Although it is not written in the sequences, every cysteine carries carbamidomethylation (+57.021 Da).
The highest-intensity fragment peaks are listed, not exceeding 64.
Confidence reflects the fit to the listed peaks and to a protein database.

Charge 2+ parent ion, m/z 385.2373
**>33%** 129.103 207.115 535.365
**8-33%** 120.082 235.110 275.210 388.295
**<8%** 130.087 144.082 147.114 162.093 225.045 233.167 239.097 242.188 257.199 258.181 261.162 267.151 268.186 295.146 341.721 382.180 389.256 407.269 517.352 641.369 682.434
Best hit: SFFLKK
ID confidence: 99%
Mass error: +8.6 ppm; Bonds covered: 5 of 5; Neutral mass: 768.460 Da
Peaks accounted for:
ion	m/z
imm. F	120.082
y1-H2O	129.103
y1-NH3	130.087
y1	147.114
a2	207.115
internal FL-CO	233.167
b2	235.110
internal LK	242.188
y2-H2O	257.199
y2-NH3	258.181
internal FL	261.162
internal FF-CO	267.151
y4++	268.186
y2	275.210
internal FF	295.146
y5++	341.721
b3	382.180
y3	388.295
internal FLK	389.256
y4-H2O	517.352
y4	535.365
y5	682.434

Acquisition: The biological source of the sample is Homo sapiens. MS/MS fragmentation: HCD.